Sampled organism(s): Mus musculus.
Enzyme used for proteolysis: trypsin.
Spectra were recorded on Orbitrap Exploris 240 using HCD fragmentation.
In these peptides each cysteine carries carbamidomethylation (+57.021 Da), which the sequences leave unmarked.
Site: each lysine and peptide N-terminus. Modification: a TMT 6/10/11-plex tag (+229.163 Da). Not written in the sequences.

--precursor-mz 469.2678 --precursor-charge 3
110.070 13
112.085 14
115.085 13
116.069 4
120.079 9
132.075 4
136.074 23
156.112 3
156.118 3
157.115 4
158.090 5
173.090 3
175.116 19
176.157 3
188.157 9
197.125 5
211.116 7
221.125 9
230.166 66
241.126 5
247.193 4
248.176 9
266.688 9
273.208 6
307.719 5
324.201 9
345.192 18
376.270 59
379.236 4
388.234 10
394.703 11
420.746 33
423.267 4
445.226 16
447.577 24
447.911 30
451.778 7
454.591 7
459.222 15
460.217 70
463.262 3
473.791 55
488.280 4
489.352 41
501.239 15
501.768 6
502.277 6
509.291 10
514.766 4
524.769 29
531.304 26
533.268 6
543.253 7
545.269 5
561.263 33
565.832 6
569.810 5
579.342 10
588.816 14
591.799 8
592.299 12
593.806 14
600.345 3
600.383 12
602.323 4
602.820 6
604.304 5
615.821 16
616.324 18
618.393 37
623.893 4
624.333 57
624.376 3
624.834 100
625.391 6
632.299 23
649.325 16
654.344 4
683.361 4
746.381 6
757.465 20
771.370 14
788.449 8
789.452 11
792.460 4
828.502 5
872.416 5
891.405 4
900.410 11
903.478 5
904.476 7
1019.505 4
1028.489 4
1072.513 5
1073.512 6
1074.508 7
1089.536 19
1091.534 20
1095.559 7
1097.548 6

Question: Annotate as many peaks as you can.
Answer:
112.085  immonium R-NH3
230.166  whole tag
345.192  b1
376.270  y1
379.236  y4-NH3++
394.703  b5++
423.267  y5++
459.222  b6++
460.217  b2
463.262  precursor-H2O+++
473.791  y6++
489.352  y2
531.304  y7++
533.268  a3
543.253  b3-H2O
561.263  b3
600.383  y3-H2O
604.304  a4
618.393  y3
632.299  b4
757.465  y4-NH3
771.370  b5-NH3
828.502  y5-NH3
900.410  b6-NH3

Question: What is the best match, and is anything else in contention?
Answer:
1. DDTARELK - 0.99

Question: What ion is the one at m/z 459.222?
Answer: m/z 459.222 is assigned as b6++, that is, the first 6 residues (DDTARE), charge 2+.

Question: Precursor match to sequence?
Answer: Calc. m/z 469.2732, error -11.6 ppm.

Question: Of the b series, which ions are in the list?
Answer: b1, b2, b3, b4, b5 and b6.